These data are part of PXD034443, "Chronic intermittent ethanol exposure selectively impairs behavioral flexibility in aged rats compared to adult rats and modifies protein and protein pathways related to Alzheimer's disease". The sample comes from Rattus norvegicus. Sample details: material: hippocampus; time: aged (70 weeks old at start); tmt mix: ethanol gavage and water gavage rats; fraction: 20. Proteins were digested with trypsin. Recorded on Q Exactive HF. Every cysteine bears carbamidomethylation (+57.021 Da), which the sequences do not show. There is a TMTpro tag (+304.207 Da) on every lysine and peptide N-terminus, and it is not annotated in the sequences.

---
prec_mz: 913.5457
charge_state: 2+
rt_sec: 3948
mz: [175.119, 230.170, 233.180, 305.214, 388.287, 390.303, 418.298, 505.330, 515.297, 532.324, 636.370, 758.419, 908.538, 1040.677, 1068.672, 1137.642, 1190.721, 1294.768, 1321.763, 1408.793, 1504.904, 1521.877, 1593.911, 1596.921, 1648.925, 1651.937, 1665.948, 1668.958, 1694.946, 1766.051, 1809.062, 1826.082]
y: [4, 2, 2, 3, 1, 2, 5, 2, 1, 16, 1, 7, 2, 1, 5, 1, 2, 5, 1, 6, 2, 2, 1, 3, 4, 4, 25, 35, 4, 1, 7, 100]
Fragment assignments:
m/z 175.119: y1
m/z 532.324: y4
m/z 758.419: y6
m/z 1190.721: y7
m/z 1321.763: y8
m/z 1408.793: y9
m/z 418.298: b1
m/z 505.330: b2
m/z 636.370: b3
m/z 1068.672: b4
m/z 1294.768: b6
m/z 1504.904: b8
m/z 515.297: y4-NH3
m/z 390.303: a1
m/z 1040.677: a4
m/z 1826.082: precursor
m/z 305.214: intact tag
Possible peptides:
- LSMKPEPLFR | firm
Modified residues: only the fixed ones; Elemental formula: C72[13C]14H142N16[15N]4O20S; Calculated monoisotopic mass: 1825.0781 Da; Precursor error: -0.7 ppm; Explained intensity: 63%; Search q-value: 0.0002; Protein's organism: Rattus norvegicus; Order taken from the database: P5-E6, P7-L8